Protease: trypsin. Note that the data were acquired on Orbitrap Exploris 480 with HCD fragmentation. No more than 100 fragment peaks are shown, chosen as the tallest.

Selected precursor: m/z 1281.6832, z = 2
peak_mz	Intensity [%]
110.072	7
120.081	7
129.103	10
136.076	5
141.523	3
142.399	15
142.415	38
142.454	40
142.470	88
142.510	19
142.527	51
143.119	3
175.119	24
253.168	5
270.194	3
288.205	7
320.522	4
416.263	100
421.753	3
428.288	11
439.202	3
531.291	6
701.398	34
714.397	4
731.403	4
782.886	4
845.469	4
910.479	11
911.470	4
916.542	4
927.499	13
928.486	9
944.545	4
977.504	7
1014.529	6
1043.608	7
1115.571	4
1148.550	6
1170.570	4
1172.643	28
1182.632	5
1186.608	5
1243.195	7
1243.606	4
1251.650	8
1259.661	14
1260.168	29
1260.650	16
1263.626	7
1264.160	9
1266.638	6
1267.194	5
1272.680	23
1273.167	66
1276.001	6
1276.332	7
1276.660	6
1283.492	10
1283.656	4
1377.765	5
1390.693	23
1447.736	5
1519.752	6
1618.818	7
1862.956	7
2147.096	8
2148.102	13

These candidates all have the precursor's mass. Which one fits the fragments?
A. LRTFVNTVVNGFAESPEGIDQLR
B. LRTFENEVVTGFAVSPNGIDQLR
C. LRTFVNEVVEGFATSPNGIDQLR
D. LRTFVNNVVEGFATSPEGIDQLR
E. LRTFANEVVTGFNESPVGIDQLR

Answer: D
Series b and y, matched ions: 9 for A, 7 for B, 7 for C, 18 for D and 7 for E.

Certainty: 0.99
Assigned peaks:
120.081  imm(F)
175.119  y1
253.168  b2-NH3
270.194  b2
288.205  y2
416.263  y3
531.291  y4
701.398  y6
714.397  b6-NH3
845.469  b7
910.479  y8-NH3
916.542  a8
927.499  y8
944.545  b8
1014.529  y9
1043.608  b9
1115.571  y10
1172.643  b10
1186.608  y11
1272.680  precursor-H2O^2
1273.167  precursor-NH3^2
1390.693  y13
1519.752  y14
1618.818  y15
2147.096  b20
2148.102  b20 iso1